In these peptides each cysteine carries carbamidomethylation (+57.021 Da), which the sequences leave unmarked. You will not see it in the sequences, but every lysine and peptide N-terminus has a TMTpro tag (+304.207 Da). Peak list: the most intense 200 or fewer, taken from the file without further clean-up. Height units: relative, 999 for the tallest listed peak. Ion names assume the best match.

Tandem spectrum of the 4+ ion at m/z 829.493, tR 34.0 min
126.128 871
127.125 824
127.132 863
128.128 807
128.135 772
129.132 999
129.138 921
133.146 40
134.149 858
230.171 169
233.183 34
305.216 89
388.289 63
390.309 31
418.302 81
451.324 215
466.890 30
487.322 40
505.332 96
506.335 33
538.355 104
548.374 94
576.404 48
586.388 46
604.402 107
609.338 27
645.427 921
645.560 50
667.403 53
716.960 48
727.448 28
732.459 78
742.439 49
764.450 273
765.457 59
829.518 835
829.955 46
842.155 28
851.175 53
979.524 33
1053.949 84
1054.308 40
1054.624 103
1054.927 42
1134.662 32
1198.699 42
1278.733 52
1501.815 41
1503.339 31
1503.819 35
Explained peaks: 451.324: y1 +K | 538.355: y2 +S | 667.403: y3 +E | 764.450: y4 +P | 609.338: y11+++ | 418.302: b1 +L | 505.332: b2 +S | 604.402: b3 +V | 716.960: b8++ | 727.448: b12+++ | 851.175: b16+++ | 487.322: b2-H2O | 586.388: b3-H2O | 390.309: a1 | 576.404: a3 | 732.459: internal LKAD | 829.518: internal PLKAD | 305.216: whole tag | 126.128: tag reporter | 127.125: tag reporter | 127.132: tag reporter | 128.128: tag reporter | 128.135: tag reporter | 129.132: tag reporter | 129.138: tag reporter | 133.146: tag reporter | 134.149: tag reporter | 506.335: b2 iso1 | 765.457: y4 iso1
Peptide call: LSVPLKADGKEEGVSQPESK 99%
Chemical formula: C122[13C]28H252N28[15N]8O45
Calculated mass: 3313.9239 Da
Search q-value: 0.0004
Stretches of unproven order: P4-D8, K10-E12, G13-Q16

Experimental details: Sample: Mus musculus. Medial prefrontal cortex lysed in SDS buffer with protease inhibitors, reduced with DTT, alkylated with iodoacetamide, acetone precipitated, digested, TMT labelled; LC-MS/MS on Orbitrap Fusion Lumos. Sample details: material: medial prefrontal cortex. Peptides were generated by digestion with trypsin. The spectra were recorded on Orbitrap Fusion Lumos.